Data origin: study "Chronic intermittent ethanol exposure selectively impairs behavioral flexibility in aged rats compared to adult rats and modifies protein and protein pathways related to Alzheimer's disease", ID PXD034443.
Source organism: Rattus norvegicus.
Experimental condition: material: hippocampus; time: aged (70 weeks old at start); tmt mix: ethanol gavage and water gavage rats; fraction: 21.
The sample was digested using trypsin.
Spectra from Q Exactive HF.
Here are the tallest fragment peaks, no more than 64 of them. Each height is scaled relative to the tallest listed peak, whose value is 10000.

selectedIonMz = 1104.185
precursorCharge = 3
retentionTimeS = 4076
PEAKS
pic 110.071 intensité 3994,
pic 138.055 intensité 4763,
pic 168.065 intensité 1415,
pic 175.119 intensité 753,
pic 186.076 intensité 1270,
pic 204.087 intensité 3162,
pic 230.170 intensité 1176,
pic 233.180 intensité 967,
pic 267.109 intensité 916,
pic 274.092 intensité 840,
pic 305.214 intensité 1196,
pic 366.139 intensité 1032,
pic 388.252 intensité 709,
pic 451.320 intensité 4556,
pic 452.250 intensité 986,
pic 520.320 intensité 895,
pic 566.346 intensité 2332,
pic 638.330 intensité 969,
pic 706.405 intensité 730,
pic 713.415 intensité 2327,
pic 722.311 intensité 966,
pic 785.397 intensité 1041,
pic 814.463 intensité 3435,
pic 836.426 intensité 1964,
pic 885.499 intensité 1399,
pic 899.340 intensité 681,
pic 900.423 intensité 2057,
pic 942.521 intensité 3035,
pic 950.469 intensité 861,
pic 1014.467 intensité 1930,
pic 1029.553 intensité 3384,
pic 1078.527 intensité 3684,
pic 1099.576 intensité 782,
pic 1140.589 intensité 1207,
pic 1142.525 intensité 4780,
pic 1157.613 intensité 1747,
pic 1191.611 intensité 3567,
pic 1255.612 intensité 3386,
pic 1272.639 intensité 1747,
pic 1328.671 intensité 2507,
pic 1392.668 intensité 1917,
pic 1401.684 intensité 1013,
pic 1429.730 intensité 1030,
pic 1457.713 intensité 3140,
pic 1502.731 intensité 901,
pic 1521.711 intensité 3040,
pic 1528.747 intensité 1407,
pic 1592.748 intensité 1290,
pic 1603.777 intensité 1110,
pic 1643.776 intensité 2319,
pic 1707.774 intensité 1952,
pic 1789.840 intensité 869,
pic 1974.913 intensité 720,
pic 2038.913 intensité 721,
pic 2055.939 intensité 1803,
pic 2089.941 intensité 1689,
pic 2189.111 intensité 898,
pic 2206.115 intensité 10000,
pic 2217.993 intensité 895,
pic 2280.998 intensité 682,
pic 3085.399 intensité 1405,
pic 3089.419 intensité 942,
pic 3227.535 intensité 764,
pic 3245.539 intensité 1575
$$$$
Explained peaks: b6 1142.525, y1 451.320, immonium H 110.071, b6-CH4SO 1078.527, b7-CH4SO 1191.611, y4 814.463, b7 1255.612, y7 1029.553, b9-CH4SO 1457.713, b9 1521.711, y6 942.521, b8-CH4SO 1328.671, y2 566.346, y3 713.415, b11-CH4SO 1643.776, b4 900.423, b4-CH4SO 836.426, b11 1707.774, b5 1014.467, b8 1392.668, y16 2055.939, y8 1157.613, y9 1272.639, b15-CH4SO 2089.941, b10-CH4SO 1528.747, y5 885.499, b10 1592.748, y8-NH3 1140.589, tag ion 305.214, y12 1603.777, b3 785.397, y10 1401.684, b1 452.250, b2 638.330, int. HE 267.109, y11 1502.731, b16-CH4SO 2217.993, y14 1789.840, b5-CH4SO 950.469, b14 2038.913, b14-CH4SO 1974.913
Possible identities:
#1 (+304.21)-M(+15.99)WFDNQIHEADTTEDQSGATFDK(+304.21) | secure
PTMs: a TMTpro tag on the N-terminus, oxidation on M1 and a TMTpro tag on K23
Elemental formula: C131[13C]14H214N32[15N]4O50S
Theoretical neutral mass: 3309.5381 Da
Share of listed intensity explained: 69%
Backbone bonds with an ion: 22 of 22
Protein match: Sodium/potassium-transporting ATPase subunit alpha-2 (Atp1a2, P06686)
Precursor neutral mass: 3309.533 Da
Residues whose order the peaks leave open: none